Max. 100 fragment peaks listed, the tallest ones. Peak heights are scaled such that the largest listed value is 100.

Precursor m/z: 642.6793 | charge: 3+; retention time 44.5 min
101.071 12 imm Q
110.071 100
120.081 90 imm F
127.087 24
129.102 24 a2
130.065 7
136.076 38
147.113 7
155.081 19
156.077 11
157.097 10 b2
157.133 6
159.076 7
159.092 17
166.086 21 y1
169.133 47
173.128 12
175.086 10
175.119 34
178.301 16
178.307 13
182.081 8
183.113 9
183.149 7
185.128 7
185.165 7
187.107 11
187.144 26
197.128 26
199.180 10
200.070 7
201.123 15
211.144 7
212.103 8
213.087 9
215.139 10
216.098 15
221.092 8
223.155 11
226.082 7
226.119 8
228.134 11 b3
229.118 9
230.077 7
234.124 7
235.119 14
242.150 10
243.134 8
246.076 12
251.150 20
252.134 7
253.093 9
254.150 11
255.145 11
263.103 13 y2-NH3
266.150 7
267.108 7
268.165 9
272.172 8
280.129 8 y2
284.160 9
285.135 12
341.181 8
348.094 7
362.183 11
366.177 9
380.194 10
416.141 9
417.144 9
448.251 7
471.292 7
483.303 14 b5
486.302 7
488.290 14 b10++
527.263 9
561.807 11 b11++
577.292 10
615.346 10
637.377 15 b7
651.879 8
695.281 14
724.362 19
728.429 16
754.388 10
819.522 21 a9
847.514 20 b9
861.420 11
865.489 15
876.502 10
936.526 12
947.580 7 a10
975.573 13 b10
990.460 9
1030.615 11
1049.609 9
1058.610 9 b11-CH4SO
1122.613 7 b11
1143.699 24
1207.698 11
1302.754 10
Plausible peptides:
- VGAVRPGPIQM[+15.9949]IPVSQNF	highly likely, 95%
Mods: oxidation on M11; Molecular formula: C86H140N24O24S; Matched intensity: 23%; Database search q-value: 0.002; Observed mass: 1925.016 Da; Cleavage: one end was not made by the enzyme

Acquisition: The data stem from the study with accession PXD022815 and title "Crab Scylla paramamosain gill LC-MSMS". The material is from Scylla paramamosain. Cleavage enzyme: trypsin. Fragment spectra were generated by HCD and measured on Orbitrap Fusion Lumos.